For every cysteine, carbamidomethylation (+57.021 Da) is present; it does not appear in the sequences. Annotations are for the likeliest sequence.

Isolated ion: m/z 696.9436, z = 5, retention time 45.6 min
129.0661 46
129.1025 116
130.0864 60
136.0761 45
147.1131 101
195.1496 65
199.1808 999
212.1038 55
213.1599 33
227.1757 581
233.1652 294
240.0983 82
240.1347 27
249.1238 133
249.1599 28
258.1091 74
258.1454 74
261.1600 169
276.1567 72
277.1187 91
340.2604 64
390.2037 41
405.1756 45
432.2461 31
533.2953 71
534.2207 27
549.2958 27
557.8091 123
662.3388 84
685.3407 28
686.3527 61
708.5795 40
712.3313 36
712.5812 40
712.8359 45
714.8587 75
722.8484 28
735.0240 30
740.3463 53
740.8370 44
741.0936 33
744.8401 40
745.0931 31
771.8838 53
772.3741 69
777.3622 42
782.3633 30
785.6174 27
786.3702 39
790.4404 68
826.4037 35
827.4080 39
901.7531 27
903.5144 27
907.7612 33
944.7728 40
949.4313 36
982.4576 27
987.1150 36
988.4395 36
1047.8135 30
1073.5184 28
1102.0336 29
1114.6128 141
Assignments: nothing assigned
Candidate: unknown
Neutral mass: 3479.682 Da

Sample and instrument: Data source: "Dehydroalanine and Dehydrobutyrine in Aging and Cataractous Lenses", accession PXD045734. Organism of origin: Homo sapiens. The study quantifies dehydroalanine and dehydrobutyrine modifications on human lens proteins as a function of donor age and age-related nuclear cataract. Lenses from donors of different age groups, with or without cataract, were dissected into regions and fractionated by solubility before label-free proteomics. Enzymatic digestion was performed using trypsin. Instrument and fragmentation method: Q Exactive, HCD.